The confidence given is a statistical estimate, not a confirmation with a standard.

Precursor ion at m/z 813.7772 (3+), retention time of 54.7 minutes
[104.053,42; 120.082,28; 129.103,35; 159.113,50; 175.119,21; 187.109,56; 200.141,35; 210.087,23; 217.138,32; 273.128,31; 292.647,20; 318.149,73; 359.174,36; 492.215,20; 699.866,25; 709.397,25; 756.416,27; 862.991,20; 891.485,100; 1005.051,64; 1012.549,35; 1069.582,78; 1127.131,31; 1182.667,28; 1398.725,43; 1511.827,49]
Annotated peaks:
104.053 immonium M
120.082 immonium F
159.113 a2
175.119 y1
187.109 b2
318.149 b3
359.174 internal MIN
699.866 y13++
709.397 y6
756.416 y14++
891.485 y18++
1005.051 y20++
1012.549 y9
1069.582 y10
1182.667 y11
1398.725 y13
1511.827 y14
Proposed peptide: SVMINLGGGVITDLGGFVASTFKR
Conf.: 90%
Modified residues: none; Elemental formula: C109H179N29O32S; Theoretical neutral mass: 2438.2992 Da; Mass error: +4.3 ppm; Explained intensity: 76%; Cleavages seen: 11 of 23; Protein: 3-dehydroquinate synthase (Celly_2976, F0RCR1); Position in protein: 92-115; Species: Cellulophaga lytica; Measured neutral mass: 2438.310 Da

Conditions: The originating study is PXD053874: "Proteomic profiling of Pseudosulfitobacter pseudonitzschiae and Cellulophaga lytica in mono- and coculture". Organisms in this study: Cellulophaga lytica and Pseudosulfitobacter pseudonitzschiae. Conditions of this sample: material: cells from agar colonies; medium: RMAR agar (1.2% agar). Peptides were produced with trypsin as the protease. Mass spectrometer Orbitrap Exploris 480, fragmentation HCD.